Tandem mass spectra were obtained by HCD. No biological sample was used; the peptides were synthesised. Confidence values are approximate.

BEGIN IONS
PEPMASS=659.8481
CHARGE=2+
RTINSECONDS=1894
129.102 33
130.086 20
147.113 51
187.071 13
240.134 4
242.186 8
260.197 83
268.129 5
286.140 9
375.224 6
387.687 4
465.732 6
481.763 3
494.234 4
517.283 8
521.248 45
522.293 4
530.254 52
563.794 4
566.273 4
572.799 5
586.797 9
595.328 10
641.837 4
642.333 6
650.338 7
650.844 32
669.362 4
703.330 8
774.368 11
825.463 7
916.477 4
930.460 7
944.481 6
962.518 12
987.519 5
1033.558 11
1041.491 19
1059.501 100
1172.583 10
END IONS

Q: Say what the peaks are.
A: y_1 +K (147.113), y_2 +I (260.197), y_3 +D (375.224), y_4 +F (522.293), y_5 +F (669.362), y_6 +R (825.463), y_7 +H (962.518), y_7++ (481.763), y_8 +A (1033.558), y_8++ (517.283), y_10++ +GV (595.328), b_2 +EG (187.071), b_3 +V (286.140), b_5 +AH (494.234), b_6 +R (650.338), b_8 +FF (944.481), b_9 +D (1059.501), b_9++ (530.254), b_10 +I (1172.583), b_10++ (586.797), y_1-H2O (129.102), y_1-NH3 (130.086), y_2-H2O (242.186), b_3-H2O (268.129), b_9-H2O (1041.491), b_9-H2O++ (521.248), a_8 (916.477), precursor-H2O++ (650.844), internal RFFD (566.273)

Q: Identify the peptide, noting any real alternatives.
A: EGVAHRFFDIK, 0.99

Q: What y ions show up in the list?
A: y1, y2, y3, y4, y5, y6, y7, y8 and y10.

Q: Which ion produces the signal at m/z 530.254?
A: The ion b_9++ accounts for m/z 530.254: the first 9 residues (EGVAHRFFD), charge 2+.

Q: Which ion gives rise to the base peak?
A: That's b_9 at m/z 1059.501, in other words the first 9 residues (EGVAHRFFD), charge 1+.

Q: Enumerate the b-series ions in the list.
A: b2, b3, b5, b6, b8, b9 and b10.